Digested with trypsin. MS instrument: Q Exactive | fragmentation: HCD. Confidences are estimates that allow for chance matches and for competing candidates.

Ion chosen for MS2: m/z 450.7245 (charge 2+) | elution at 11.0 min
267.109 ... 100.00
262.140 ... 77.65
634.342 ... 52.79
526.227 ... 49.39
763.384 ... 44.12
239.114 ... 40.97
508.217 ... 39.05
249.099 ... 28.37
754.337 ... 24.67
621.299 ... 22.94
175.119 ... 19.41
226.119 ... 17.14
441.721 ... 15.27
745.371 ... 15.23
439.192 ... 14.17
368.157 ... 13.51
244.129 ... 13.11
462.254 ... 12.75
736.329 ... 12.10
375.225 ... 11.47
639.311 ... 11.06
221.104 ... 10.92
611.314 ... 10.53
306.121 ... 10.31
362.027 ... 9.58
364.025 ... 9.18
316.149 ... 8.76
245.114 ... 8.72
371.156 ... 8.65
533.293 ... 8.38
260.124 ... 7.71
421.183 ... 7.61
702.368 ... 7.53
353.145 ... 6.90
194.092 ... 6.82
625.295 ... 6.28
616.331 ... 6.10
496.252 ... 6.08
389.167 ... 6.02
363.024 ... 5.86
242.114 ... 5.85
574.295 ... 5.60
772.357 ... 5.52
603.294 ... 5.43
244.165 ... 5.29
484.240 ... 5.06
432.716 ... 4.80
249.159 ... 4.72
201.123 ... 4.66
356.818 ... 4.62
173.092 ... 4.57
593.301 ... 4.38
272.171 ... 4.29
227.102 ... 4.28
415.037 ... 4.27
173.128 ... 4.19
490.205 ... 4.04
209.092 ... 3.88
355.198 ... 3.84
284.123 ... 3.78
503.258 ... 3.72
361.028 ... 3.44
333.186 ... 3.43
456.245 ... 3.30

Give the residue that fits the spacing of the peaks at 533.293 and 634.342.
A difference of 101.049 is observed; it matches threonine (T), residue mass 101.048.

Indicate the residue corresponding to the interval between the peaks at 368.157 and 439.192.
The spacing comes out at 71.035. That corresponds to alanine (A), residue mass 71.037.

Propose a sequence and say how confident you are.
HETASIDK (firm)

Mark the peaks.
267.109,b2
262.140,y2
634.342,y6
526.227,b5
763.384,y7
239.114,a2
508.217,b5-18
249.099,b2-18
754.337,b7
621.299,b6-18
441.721,prec-18^2
745.371,y7-18
439.192,b4
368.157,b3
244.129,y2-18
462.254,y4
736.329,b7-18
375.225,y3
639.311,b6
611.314,a6
316.149,int(SID)
245.114,y2-17
533.293,y5
260.124,int(TAS)
421.183,b4-18
616.331,y6-18
389.167,int(ETAS)
242.114,int(TAS-18)
201.123,int(SI)
173.092,int(TA)
173.128,int(SI-28)